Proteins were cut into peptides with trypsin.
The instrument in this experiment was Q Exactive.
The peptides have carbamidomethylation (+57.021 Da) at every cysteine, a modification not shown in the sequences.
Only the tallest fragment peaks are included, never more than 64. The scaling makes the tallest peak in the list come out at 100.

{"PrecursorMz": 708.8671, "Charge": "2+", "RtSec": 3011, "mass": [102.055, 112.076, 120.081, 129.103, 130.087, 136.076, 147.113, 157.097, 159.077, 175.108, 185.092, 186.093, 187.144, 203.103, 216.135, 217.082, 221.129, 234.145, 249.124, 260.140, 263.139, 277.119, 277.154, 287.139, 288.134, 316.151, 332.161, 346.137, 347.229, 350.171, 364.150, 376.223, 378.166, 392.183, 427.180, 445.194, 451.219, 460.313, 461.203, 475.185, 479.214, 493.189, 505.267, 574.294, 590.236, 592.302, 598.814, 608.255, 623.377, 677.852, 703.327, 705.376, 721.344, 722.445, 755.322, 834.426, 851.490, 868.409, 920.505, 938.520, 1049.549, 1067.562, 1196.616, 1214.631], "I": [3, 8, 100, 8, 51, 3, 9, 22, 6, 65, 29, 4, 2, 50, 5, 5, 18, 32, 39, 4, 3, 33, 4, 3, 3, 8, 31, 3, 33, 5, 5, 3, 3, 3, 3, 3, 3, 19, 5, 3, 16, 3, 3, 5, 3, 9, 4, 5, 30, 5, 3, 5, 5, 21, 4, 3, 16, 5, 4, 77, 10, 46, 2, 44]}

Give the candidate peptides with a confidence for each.
- TTFESEVYILSK (confidence 0.99)

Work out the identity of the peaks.
102.055 Imm-E | 120.081 Imm-F | 129.103 y1-H2O | 130.087 y1-NH3 | 136.076 Imm-Y | 147.113 y1 | 175.108 a2 | 185.092 b2-H2O | 186.093 b2-H2O isotope | 203.103 b2 | 216.135 y2-H2O | 217.082 internal ES | 221.129 internal TF-CO | 234.145 y2 | 249.124 internal TF | 263.139 internal VY | 277.119 internal FE | 277.154 internal YI | 316.151 internal SEV | 332.161 b3-H2O | 346.137 internal FES-H2O | 347.229 y3 | 350.171 b3 | 364.150 internal FES | 376.223 internal VYI | 378.166 internal TFE | 392.183 internal EVY | 445.194 internal ESEV | 451.219 a4 | 460.313 y4 | 461.203 b4-H2O | 479.214 b4 | 493.189 internal FESE | 505.267 internal EVYI | 598.814 y10-H2O(2+) | 623.377 y5 | 722.445 y6 | 851.490 y7 | 920.505 y8-H2O | 938.520 y8 | 1049.549 y9-H2O | 1067.562 y9 | 1196.616 y10-H2O | 1214.631 y10